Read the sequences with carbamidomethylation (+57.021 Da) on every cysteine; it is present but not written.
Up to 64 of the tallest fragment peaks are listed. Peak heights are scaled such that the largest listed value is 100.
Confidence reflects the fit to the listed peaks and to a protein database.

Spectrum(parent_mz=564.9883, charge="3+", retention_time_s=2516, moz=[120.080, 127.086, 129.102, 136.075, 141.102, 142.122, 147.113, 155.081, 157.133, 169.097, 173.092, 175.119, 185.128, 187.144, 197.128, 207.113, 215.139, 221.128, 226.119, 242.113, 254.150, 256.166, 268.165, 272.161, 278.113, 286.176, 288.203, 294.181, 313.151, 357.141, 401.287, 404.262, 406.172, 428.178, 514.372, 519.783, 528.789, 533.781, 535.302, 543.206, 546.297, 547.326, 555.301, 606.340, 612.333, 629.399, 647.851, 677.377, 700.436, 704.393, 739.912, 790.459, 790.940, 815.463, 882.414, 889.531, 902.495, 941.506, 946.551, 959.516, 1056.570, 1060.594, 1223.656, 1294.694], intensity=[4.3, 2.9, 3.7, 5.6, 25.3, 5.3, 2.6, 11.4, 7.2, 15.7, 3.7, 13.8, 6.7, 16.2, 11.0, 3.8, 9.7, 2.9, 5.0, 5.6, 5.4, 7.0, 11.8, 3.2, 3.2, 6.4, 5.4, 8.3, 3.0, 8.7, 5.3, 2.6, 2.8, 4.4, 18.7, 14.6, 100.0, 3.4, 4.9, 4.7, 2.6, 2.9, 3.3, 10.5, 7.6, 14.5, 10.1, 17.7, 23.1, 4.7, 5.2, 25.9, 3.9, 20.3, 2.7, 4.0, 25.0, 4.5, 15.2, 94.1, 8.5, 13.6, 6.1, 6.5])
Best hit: ITAIAYNGVLAAMTKR
Estimated confidence: 0.99
Other candidates: n/a
Molecular formula: C75H129N21O21S
Precursor mass error: +2.2 ppm
Explained intensity: 30%
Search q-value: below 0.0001
Order not shown by the fragments: I1-T2, T14-K15
Peaks accounted for:
y1 +R: 175.119
y3 +TK: 404.262
y4 +M: 535.302
y5 +A: 606.340
y6 +A: 677.377
y7 +L: 790.459
y8 +V: 889.531
y9 +G: 946.551
y10 +N: 1060.594
y11 +Y: 1223.656
y11++: 612.333
y12 +A: 1294.694
y12++: 647.851
y13++ +I: 704.393
y14++ +A: 739.912
b2 +IT: 215.139
b3 +A: 286.176
b2-H2O: 197.128
b3-H2O: 268.165
a2: 187.144
internal AIA: 256.166
internal AYNG: 406.172
Imm-Y: 136.075

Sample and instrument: The sample analysed here came from Prevotella intermedia ATCC 25611 = DSM 20706. Conditions of this sample: strain: ATCC 25611; medium: brain-heart infusion and tryptic soy broth with hemin, vitamin K and cysteine; time: 24 h growth. Protein digestion was performed with trypsin. Instrument | Orbitrap Fusion Lumos.